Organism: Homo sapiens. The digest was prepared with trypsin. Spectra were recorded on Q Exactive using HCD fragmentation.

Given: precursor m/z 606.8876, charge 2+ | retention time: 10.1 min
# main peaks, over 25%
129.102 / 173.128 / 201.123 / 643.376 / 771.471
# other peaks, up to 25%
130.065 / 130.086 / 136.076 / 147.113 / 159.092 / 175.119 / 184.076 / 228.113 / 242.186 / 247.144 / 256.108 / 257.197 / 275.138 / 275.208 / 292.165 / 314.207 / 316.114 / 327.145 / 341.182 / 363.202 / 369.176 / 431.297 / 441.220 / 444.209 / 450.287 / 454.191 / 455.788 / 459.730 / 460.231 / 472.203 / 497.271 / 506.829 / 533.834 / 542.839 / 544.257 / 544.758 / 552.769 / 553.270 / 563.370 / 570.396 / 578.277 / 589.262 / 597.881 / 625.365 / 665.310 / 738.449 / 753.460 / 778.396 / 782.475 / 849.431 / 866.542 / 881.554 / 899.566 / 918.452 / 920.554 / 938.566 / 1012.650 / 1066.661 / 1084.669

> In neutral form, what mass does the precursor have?
1211.761 Da = 2 × (m/z − 1.00728).

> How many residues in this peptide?
It contains 11 residues.

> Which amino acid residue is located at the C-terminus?
Lysine, written K.

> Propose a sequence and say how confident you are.
SLLKKPDGVKK [99%]

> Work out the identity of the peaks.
{"129.102": "y1-18", "643.376": "y6", "771.471": "y7", "201.123": "b2", "173.128": "a2", "899.566": "y8", "506.829": "y9^2", "242.186": "int. LK", "533.834": "b10^2", "938.566": "b9", "431.297": "y4", "625.365": "y6-18", "1012.650": "y9", "275.208": "y2", "147.113": "y1", "597.881": "parent-18^2", "257.197": "y2-18", "782.475": "b7", "497.271": "int. PDGVK", "753.460": "y7-18", "570.396": "b5", "314.207": "b3", "130.086": "y1-17", "1066.661": "b10", "450.287": "y8^2", "369.176": "int. PDGV", "920.554": "b9-18", "341.182": "int. KPD", "881.554": "y8-18", "563.370": "y10^2"}